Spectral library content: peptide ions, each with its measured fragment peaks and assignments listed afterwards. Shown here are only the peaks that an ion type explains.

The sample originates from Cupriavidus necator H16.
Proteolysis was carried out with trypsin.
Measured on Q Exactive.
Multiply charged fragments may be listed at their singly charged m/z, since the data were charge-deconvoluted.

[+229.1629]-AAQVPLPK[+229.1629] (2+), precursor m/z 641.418
<101.072, 4> (imm(Q))
<183.151, 3> (PL-CO internal)
<197.130, 2> (VP internal)
<200.104, 4> (AQ internal)
<211.146, 3> (PL internal)
<230.172, 85> (tag ion)
<273.214, 14> (a1+)
<301.209, 24> (b1+)
<344.252, 7> (a2+)
<372.247, 20> (b2+)
<376.278, 24> (y1+)
<472.308, 10> (a3+)
<473.331, 100> (y2+)
<500.305, 72> (b3+)
<571.379, 16> (a4+)
<586.415, 8> (y3+)
<599.374, 45> (b4+)
<683.468, 49> (y4+)
<696.427, 4> (b5+)
<781.517, 3> (a6+)
<782.536, 6> (y5+)
<809.511, 11> (b6+)
<910.594, 2> (y6+)
<981.632, 4> (y7+)
P(correct): 99%

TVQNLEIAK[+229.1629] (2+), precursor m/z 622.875
<101.072, 39> (imm(Q))
<102.056, 14> (imm(E))
<173.130, 56> (a2+)
<183.114, 5> (b2-H2O+)
<201.125, 23> (b2+)
<230.172, 100> (tag ion)
<311.173, 10> (b3-H2O+)
<329.184, 9> (b3+)
<339.168, 13> (NLE-H2O internal)
<356.195, 8> (QNL internal)
<357.177, 5> (NLE internal)
<376.278, 68> (y1+)
<426.198, 4> (b4-NH3+)
<430.289, 9> (y2-NH3+)
<443.228, 6> (b4+)
<447.315, 87> (y2+)
<560.399, 52> (y3+)
<671.434, 8> (y4-H2O+)
<689.443, 51> (y4+)
<802.527, 17> (y5+)
<916.569, 15> (y6+)
<1026.615, 6> (y7-H2O+)
<1027.600, 6> (y7-NH3+)
P(correct): 99%

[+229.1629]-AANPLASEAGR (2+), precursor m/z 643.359
<102.056, 5> (imm(E))
<112.088, 12> (imm(R-NH3))
<157.110, 3> (y1-H2O+)
<158.094, 12> (y1-NH3+)
<175.120, 35> (y1+)
<215.115, 3> (y2-NH3+)
<230.172, 84> (tag ion)
<232.142, 4> (y2+)
<258.108, 5> (EAG internal)
<273.214, 13> (a1+)
<286.154, 3> (y3-NH3+)
<301.209, 20> (b1+)
<303.179, 13> (y3+)
<372.247, 10> (b2+)
<458.291, 4> (a3+)
<486.290, 25> (b3+)
<583.345, 11> (b4+)
<590.296, 3> (y6+)
<696.428, 11> (b5+)
<767.466, 4> (b6+)
<800.429, 14> (y8+)
<854.503, 2> (b7+)
<914.469, 8> (y9+)
<983.536, 4> (b8+)
<985.509, 7> (y10+)
<1285.713, 100> (prec+)
P(correct): 99%